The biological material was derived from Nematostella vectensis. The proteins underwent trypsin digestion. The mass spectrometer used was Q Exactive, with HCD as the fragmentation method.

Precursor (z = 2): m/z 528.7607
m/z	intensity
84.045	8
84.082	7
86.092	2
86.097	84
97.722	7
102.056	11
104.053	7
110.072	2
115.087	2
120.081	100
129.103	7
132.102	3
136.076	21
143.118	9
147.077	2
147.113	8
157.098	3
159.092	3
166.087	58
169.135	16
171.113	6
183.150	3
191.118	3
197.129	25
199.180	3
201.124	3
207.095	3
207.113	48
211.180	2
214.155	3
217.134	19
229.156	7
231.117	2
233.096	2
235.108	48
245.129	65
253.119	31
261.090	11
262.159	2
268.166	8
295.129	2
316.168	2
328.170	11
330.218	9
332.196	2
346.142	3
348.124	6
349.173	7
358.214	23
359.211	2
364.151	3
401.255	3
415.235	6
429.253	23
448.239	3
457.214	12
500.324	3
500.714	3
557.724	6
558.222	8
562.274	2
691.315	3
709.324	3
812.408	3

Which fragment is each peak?
y1 +F at 166.087; y2 +S at 253.119; y6 at 709.324; b2 +AY at 235.108; y3-H2O at 364.151; y6-H2O at 691.315; a2 at 207.113; int. PV-CO at 169.135; int. PV at 197.129; int. VM at 231.117; int. ME-CO at 233.096; int. ME at 261.090; int. PVM at 328.170; int. MES at 348.124; int. PVME at 457.214; immonium E-H2O at 84.045; immonium L/I at 86.097; immonium E at 102.056; immonium M at 104.053; immonium F at 120.081; immonium Y at 136.076

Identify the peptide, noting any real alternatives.
AYLPVMESF (prob. 95%)